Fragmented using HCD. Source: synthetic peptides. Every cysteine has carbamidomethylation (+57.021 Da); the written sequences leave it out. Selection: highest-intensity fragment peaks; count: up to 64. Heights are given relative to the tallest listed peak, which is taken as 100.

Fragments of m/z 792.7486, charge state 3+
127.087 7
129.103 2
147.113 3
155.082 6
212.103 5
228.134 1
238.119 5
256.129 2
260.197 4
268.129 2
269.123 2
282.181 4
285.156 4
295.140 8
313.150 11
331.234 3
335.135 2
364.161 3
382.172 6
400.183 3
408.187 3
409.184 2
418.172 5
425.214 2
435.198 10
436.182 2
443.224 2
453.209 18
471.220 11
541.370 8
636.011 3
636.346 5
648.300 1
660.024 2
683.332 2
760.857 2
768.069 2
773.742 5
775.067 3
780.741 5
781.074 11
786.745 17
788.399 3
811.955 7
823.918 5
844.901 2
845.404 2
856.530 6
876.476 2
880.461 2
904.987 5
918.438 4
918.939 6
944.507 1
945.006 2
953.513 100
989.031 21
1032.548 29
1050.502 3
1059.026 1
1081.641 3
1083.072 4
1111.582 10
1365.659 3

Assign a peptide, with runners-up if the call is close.
- GPGTSAPGEGQERAPGAPAFPLAIK - 0.99

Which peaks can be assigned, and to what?
- 127.087: a2
- 129.103: y1-H2O
- 147.113: y1
- 155.082: b2
- 212.103: b3
- 238.119: int. PGT-H2O
- 256.129: int. PGT
- 260.197: y2
- 282.181: int. PLA
- 285.156: a4
- 295.140: b4-H2O
- 313.150: b4
- 331.234: y3
- 382.172: b5-H2O
- 400.183: b5
- 443.224: a6
- 453.209: b6-H2O
- 471.220: b6
- 541.370: y5
- 648.300: b14^2+
- 760.857: b17^2+
- 773.742: y24^3+
- 786.745: p-H2O^3+
- 811.955: y16^2+
- 844.901: b19^2+
- 845.404: b19^2+ 13C
- 856.530: y8
- 876.476: y17^2+
- 904.987: y18^2+
- 918.438: b20^2+
- 918.939: b20^2+ 13C
- 944.507: y19-H2O^2+
- 945.006: y19-NH3^2+
- 953.513: y19^2+
- 989.031: y20^2+
- 1032.548: y21^2+
- 1050.502: b23-NH3^2+
- 1059.026: b23^2+
- 1081.641: y11
- 1083.072: y22^2+
- 1111.582: y23^2+